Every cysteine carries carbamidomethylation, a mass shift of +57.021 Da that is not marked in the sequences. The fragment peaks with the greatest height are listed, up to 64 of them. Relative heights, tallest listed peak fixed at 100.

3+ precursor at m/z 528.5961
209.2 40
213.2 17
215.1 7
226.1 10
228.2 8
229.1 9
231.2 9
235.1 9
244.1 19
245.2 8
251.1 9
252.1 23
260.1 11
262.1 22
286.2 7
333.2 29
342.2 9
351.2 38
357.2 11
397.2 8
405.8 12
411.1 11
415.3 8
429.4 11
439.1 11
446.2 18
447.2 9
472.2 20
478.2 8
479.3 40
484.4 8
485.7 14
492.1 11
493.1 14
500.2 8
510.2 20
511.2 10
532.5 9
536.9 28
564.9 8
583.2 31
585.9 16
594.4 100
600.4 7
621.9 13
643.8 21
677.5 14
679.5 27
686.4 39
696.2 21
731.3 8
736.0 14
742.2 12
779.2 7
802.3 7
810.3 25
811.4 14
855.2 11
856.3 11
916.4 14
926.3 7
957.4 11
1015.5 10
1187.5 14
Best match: EPAVDDFNLHIADK
Assignment confidence: 99%
Mods: none
Theoretical neutral mass: 1582.7627 Da
Protein: Oligosaccharides import ATP-binding protein MsmX (msmX, P94360)
Position in protein: 17-30
Species: Bacillus subtilis
Neutral mass: 1582.766 Da
Order not shown by the fragments: D13-K14
Marked peaks:
262.1,y2
333.2,y3
446.2,y4
583.2,y5
696.2,y6
810.3,y7
405.8,y7++
957.4,y8
479.3,y8++
536.9,y9++
1187.5,y10
594.4,y10++
643.8,y11++
679.5,y12++
485.7,y13+++
811.4,y7 isotope

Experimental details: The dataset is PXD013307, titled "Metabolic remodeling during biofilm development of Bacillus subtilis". Organism: Bacillus subtilis subsp. subtilis NCIB 3610 = ATCC 6051 = DSM 10. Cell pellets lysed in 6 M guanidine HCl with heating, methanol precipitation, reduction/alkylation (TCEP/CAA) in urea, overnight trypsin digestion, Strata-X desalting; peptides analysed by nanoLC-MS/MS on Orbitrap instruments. Conditions of this sample: strain: NCIB 3610; material: pellicle biofilm cells; time: 28 h. The sample was digested using trypsin. Fragmentation was carried out by HCD. MS2 resolution: low (0.5 m/z tolerance).